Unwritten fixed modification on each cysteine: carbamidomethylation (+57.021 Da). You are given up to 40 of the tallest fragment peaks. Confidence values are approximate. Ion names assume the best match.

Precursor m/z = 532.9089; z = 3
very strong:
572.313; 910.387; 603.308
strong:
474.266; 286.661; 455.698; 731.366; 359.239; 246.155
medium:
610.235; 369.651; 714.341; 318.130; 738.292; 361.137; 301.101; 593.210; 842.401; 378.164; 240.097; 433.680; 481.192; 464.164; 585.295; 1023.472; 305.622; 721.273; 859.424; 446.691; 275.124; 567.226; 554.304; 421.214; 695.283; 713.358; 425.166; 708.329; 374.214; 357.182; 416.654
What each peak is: y2 +AR 246.155 | y3 +L 359.239 | y4 +D 474.266 | y5 +E 603.308 | y6 +Q 731.366 | y7 +Q 859.424 | b2 +(+43.01)-HH 318.130 | b3 +Y 481.192 | b4 +E 610.235 | b4^2 305.622 | b5 +Q 738.292 | b5^2 369.651 | b6^2 +Q 433.680 | y5-H2O 585.295 | y6-H2O 713.358 | y6-NH3 714.341 | y6-H2O^2 357.182 | y7-NH3 842.401 | y7-H2O^2 421.214 | b5-NH3 721.273 | b5-NH3^2 361.137 | b6-NH3^2 425.166
Candidate: (+43.01)-HHYEQQQEDLAR, probability 99%
Mods: carbamylation on the N-terminus
Monoisotopic mass: 1595.7077 Da
Mass error: -1.8 ppm
Matched intensity: 51%

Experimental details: The sample is from Homo sapiens. Enzymatic digestion was performed using trypsin. Ions fragmented via HCD.